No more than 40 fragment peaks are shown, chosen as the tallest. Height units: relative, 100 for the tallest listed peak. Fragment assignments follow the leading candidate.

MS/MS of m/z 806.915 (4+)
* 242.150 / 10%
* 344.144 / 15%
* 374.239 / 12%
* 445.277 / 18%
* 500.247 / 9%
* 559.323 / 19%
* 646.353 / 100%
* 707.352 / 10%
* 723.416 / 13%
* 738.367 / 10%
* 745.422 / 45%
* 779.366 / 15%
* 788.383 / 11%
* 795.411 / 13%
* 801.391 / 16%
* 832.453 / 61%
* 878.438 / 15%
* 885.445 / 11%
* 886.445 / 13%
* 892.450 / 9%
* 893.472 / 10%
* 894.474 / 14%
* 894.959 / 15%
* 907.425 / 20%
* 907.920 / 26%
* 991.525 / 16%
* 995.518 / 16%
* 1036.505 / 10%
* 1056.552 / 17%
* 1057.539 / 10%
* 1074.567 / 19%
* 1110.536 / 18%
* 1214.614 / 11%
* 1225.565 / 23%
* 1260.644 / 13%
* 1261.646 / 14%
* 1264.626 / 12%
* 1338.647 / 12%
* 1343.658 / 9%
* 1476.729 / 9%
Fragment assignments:
* 374.24 = y3 +QVK
* 445.28 = y4 +A
* 559.32 = y5 +N
* 646.35 = y6 +S
* 745.42 = y7 +V
* 832.45 = y8 +S
* 995.52 = y9 +Y
* 1110.54 = y10 +D
* 1225.57 = y11 +D
* 1338.65 = y12 +L
* 723.42 = b6
* 1074.57 = b9 +STY
* 1260.64 = b10 +W
* 738.37 = b12(2+) +TN
* 894.47 = b15(2+) +LQA
* 893.47 = b8-H2O
* 1056.55 = b9-H2O
* 1343.66 = b11-H2O
* 885.45 = b15-H2O(2+)
* 991.53 = b17-H2O(2+)
* 242.15 = LQ internal
* 344.14 = LDD internal
* 1261.65 = b10 M+1
Possible sequences:
* VLYPHLSTYWTNLQAVLDDYSVSNAQVK [near certain]
Modified residues: none
Chemical formula: C148H222N36O45
Calculated mass: 3223.6190 Da
Protein: TAF6-like RNA polymerase II p300/CBP-associated factor-associated factor 65 kDa subunit 6L (TAF6L, Q9Y6J9)
Organism: Homo sapiens

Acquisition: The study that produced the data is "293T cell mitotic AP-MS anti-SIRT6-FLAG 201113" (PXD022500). The biological material was derived from Homo sapiens. Experimental condition: strain: HEK293T; material: cells; treatment: paclitaxel (mitotic arrest); time: mitosis; medium: DMEM with 10% fetal bovine serum; extract: anti-FLAG immunoprecipitation, in-gel digest. The proteins underwent trypsin digestion. Mass spectrometer: Q Exactive HF. Fragmentation method: HCD.